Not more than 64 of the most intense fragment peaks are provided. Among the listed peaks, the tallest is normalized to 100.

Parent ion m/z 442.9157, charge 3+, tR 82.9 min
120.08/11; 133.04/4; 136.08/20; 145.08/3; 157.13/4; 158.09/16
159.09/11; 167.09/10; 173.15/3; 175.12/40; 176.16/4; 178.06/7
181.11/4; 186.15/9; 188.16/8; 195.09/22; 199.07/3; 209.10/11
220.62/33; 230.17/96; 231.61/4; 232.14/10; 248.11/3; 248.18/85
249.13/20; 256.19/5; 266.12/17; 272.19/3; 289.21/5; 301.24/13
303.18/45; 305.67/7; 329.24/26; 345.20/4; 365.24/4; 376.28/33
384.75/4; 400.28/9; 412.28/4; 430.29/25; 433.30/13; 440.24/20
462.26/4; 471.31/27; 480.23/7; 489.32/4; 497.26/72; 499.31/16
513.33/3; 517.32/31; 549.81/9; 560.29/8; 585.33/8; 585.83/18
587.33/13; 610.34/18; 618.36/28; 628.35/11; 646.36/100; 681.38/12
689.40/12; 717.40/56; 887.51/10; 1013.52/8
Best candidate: (tmt)-VTSEALGHAGR, probability 0.99
Molecular formula: C53[13C]4H96N17[15N]O18 | Mass error: -0.1 ppm | Protein: D-ribitol-5-phosphate cytidylyltransferase (CRPPA, A4D126) | Residues: 315-325 | Protein's organism: Homo sapiens | Observed mass: 1325.725 Da
Identified fragments: 158.09 = y1-17 | 167.09 = int(GH-28) | 175.12 = y1 | 181.11 = int(HA-28) | 195.09 = int(GH) | 209.10 = int(HA) | 220.62 = y4(2+) | 230.17 = tag ion | 232.14 = y2 | 249.13 = y5(2+) | 266.12 = int(GHA) | 301.24 = a1 | 303.18 = y3 | 305.67 = y6(2+) | 329.24 = b1 | 412.28 = b2-18 | 430.29 = b2 | 440.24 = y4 | 480.23 = y5-17 | 489.32 = a3 | 497.26 = y5 | 499.31 = b3-18 | 517.32 = b3 | 610.34 = y6 | 618.36 = a4 | 628.35 = b4-18 | 646.36 = b4 | 681.38 = y7 | 689.40 = a5 | 717.40 = b5 | 887.51 = b7

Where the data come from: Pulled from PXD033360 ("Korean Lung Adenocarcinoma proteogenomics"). Taxonomy: Homo sapiens. The sample: material: lung tissue; clinical group: never-smoker lung adenocarcinoma without EGFR or ALK alteration; extract: tryptic peptides, high-pH reversed-phase fraction, global proteome; fraction: 10. The proteins had been digested by trypsin. The measurements used Q Exactive as the mass spectrometer and HCD for fragmentation.